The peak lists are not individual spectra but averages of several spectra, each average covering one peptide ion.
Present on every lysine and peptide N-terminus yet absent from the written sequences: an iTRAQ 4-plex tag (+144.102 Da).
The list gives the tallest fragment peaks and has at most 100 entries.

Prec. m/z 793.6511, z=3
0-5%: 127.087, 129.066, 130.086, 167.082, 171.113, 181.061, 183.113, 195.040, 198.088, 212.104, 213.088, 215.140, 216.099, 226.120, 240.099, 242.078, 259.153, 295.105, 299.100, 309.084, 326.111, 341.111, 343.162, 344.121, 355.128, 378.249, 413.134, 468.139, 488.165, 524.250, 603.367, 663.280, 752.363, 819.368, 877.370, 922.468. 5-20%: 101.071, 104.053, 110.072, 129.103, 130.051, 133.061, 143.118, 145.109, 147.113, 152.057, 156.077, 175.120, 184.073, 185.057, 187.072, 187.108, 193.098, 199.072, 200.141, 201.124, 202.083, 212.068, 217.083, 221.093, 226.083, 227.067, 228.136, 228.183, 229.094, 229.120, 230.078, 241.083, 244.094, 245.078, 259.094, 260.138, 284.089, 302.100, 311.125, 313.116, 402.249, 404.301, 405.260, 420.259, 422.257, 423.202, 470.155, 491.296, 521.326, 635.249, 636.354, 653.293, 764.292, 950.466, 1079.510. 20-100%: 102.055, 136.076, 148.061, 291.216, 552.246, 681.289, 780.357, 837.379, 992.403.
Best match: DYEEVGIESNDGEGEDEGYE, 0.99
Modified residues: only the fixed ones
Chemical formula: C95[13C]3H139N22[15N]O46
Theoretical neutral mass: 2377.9316 Da
Annotation: 102.055 E immonium, 130.051 y1-H2O, 136.076 Y immonium, 145.109 intact tag, 148.061 y1, 226.083 internal GEG-H2O, 244.094 internal GEG, 260.138 b1, 284.089 internal DGE-H2O, 302.100 internal DGE, 311.125 y2, 423.202 b2, 524.250 a3, 552.246 b3, 653.293 a4, 663.280 b4-H2O, 681.289 b4, 752.363 a5, 780.357 b5, 819.368 b6-H2O, 837.379 b6, 922.468 a7, 950.466 b7, 1079.510 b8

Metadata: This one is from Plasmodium falciparum. How were the ions fragmented? By HCD.